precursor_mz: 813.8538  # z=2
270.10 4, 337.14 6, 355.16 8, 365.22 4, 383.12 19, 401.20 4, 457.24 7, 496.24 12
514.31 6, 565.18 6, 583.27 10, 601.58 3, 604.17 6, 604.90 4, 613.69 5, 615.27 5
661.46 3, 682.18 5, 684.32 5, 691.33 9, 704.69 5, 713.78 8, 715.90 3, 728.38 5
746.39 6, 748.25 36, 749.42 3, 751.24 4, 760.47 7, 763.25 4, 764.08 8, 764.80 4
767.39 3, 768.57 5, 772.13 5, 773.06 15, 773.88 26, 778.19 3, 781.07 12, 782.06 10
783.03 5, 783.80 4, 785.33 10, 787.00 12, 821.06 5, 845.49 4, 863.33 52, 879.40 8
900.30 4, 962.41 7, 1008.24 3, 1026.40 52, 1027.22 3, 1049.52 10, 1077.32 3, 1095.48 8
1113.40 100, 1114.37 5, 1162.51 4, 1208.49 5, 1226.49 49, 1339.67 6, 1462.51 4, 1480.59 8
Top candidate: EASILSYDGSM[Oxidation]YM[Oxidation]K, 99%
Elemental formula: C69H107N15O26S2; Precursor mass error: -1.4 ppm; Share of listed intensity explained: 63%; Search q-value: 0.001; Observed mass: 1625.693 Da; Stretches of unproven order: E1-A2, Y12-M13
Ion assignments: 1113.40 y9 | 863.33 y7 | 1026.40 y8 | 1226.49 y10 | 748.25 y6 | 383.12 b4-H2O | 496.24 b5-H2O | 583.27 b6-H2O | 691.33 y5 | 879.40 b8 | 1095.48 y9-H2O | 1480.59 b13 | 713.78 y12++ | 457.24 y3 | 604.17 y4 | 514.31 b5 | 1339.67 y11 | 746.39 b7-H2O | 1208.49 y10-H2O | 1114.37 y9 13C | 270.10 b3-H2O | 401.20 b4 | 1462.51 b13-H2O | 1027.22 y8 13C

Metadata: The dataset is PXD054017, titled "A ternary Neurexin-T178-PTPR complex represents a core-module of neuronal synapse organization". The study covers Mus musculus and Rattus norvegicus. The sample: material: brain membrane fraction; treatment: affinity purification with anti-NXPH3; method: Orbitrap Elite, CID top10. Protease used: trypsin. Note that fragmentation was by CID. Low-resolution MS/MS; allow 0.5 m/z on fragment masses.